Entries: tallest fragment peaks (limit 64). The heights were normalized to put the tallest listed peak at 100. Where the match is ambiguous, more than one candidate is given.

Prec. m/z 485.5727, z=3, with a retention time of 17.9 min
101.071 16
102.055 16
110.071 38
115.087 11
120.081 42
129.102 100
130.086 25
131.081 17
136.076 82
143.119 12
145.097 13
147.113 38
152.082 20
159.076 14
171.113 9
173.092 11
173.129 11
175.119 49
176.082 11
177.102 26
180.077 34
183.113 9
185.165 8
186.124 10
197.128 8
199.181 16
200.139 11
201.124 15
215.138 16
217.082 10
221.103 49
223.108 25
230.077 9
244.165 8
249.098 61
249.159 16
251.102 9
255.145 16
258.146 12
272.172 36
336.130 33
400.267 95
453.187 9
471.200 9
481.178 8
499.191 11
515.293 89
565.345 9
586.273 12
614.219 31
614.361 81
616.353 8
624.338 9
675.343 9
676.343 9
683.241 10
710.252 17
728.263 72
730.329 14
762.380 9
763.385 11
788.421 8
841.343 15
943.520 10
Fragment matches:
101.07: Q immonium
110.07: H immonium
136.08: Y immonium
175.12: y1
221.10: a2
223.11: internal-SY-CO
230.08: internal-DN
249.10: b2
251.10: internal-SY
255.15: y2-NH3
272.17: y2
336.13: b3
400.27: y3
471.20: a4
481.18: b4-H2O
499.19: b4
515.29: y4
614.22: b5
614.36: y5
710.25: b6-H2O
728.26: b6
841.34: b7
First choice: [Gln->pyro-Glu]-QHSYDNIVDKPR [0.99]
Formula: C63H95N19O21
Calculated mass: 1453.6950 Da
Precursor error: +0.9 ppm
Bond coverage: 10 of 11
Observed mass: 1453.696 Da

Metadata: Species of origin: Homo sapiens. Sample details: run type: fraction series; material: post-mortem brain tissue; clinical group: dementia; fraction: ERLIC fraction 06. Peptides were generated by digestion with trypsin. Fragmentation was carried out by HCD.